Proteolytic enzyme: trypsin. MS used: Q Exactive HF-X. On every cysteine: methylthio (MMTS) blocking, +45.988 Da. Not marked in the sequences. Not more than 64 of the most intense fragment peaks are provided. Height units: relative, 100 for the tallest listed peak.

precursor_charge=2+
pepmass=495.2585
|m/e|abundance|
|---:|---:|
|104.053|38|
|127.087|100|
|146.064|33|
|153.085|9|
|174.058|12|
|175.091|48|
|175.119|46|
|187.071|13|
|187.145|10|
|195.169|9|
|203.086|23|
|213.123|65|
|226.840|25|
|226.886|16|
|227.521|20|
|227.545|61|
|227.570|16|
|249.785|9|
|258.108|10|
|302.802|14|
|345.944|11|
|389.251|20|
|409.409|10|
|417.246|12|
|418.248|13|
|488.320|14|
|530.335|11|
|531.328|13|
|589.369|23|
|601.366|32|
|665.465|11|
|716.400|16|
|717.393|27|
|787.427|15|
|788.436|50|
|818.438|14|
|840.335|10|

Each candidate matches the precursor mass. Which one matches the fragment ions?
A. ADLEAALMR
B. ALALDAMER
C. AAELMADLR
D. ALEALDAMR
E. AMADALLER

Answer: E
Looking at matched b and y ions, we get 2 for A, 1 for B, 1 for C, 1 for D and 7 for E.

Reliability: very high
Fragment ions:
a2: 175.091
y1: 175.119
immonium M: 104.053
y5: 601.366
b2: 203.086
y6: 716.400
y7: 787.427
y3: 417.246
y4: 530.335
int. ADA: 258.108